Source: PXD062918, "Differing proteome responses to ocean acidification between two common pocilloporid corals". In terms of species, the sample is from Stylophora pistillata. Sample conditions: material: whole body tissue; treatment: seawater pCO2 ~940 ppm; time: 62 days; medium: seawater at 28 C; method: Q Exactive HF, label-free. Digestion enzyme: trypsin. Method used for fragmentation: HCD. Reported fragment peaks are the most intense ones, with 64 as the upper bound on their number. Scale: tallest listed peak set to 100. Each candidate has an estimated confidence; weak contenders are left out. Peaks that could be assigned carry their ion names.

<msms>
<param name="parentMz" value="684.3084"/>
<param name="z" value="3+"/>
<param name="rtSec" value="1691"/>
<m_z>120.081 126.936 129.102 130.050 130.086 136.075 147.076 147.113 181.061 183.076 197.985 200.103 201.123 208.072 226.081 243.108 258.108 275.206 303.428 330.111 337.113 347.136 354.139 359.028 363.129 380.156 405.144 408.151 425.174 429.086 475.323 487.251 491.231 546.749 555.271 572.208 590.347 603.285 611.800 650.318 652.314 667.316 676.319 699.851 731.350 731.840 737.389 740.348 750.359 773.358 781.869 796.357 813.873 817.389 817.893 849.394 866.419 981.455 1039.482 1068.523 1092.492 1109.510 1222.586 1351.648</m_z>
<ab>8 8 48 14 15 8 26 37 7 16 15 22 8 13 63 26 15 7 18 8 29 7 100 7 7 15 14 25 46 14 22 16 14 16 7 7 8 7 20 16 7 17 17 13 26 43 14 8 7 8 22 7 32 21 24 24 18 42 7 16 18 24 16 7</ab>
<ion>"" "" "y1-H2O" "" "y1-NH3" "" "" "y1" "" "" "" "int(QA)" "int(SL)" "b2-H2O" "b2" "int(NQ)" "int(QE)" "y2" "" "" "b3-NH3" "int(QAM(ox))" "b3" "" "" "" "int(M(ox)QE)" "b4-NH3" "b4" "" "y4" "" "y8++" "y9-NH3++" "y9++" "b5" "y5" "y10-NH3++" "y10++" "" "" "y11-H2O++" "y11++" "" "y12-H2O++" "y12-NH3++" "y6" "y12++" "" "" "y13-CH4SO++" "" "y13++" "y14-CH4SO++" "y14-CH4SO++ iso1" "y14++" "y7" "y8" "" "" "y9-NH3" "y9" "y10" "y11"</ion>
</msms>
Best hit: (pyro)-QNQAM(ox)QELQDEM(ox)DSLKK [very high, 99%]
Mods: cyclisation to pyroglutamate on the N-terminus, oxidation on M5 and oxidation on M12; Theoretical neutral mass: 2049.8983 Da; Precursor mass error: +2.5 ppm; Bond coverage: 14 of 16; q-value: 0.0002; Protein: Myosin heavy chain, striated muscle (AWC38_SpisGene5058, A0A2B4SM05); Protein positions: 1183-1199; Protein's organism: Stylophora pistillata; Observed mass: 2049.903 Da; Stretches of unproven order: Q1-N2, S14-L15